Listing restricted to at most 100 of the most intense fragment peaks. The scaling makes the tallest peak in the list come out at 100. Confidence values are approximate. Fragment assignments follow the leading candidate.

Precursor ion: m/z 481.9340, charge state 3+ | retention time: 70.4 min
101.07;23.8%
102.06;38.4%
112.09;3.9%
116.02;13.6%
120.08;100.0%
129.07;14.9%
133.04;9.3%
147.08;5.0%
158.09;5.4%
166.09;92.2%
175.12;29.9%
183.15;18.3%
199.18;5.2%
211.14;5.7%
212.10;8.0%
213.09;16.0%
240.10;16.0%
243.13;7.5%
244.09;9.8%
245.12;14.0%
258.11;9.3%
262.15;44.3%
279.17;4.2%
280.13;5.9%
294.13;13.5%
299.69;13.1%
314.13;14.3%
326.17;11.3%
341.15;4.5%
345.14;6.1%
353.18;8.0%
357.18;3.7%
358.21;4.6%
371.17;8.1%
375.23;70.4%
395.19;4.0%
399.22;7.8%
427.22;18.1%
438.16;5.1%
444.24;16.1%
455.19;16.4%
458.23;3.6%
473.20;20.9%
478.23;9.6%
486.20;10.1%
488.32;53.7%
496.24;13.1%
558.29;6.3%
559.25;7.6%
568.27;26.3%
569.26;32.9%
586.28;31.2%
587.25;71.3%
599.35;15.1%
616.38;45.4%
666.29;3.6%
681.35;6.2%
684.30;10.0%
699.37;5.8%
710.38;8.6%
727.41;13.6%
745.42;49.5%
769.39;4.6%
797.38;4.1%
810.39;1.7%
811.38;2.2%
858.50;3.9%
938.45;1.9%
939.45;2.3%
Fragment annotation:
a1	101.07
Imm-E	102.06
Imm-R-17	112.09
y1-17	158.09
y1	175.12
b2-18	212.10
b2-17	213.09
EQ-18 internal	240.10
LE internal	243.13
EN internal	244.09
y2-17	245.12
EQ internal	258.11
y2	262.15
y5-18(2+)	299.69
b3-18	341.15
TEN internal	345.14
ENL internal	357.18
y3-17	358.21
y3	375.23
b4-18	455.19
b4	473.20
y4	488.32
a5	558.29
b5-18	568.27
b5-17	569.26
b5	586.28
y5-17	599.35
y5	616.38
b6-18	681.35
b6	699.37
y6-18	727.41
y6	745.42
b7-18	810.39
b7-17	811.38
y7	858.50
b8-18	938.45
b8-17	939.45
Peptide: QTENLLEQLISR (firm, 99%)
Mods: none | Formula: C61H106N18O22 | Calculated monoisotopic mass: 1442.7729 Da | Precursor mass error: +5.0 ppm | Matched intensity: 56% | Bond coverage: 8 of 11 | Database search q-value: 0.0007 | Taxon: Capra hircus | Observed mass: 1442.780 Da

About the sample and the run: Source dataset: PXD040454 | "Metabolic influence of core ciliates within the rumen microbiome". Organism of origin: Capra hircus. Genome-centric metaproteomics of rumen fluid from lactating cattle and goats fed a control diet or a diet supplemented with corn oil and wheat starch, to describe the metabolic niches of rumen protozoa (ciliates) relative to bacteria and their link to methane emission. This dataset holds goat rumen fluid metaproteomes. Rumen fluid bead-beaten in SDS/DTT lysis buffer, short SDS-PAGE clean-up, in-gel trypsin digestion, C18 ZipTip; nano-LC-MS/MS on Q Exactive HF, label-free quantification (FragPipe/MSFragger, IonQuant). Sample conditions: material: rumen fluid. The protease used was trypsin. Mass spectrometer used: Q Exactive HF.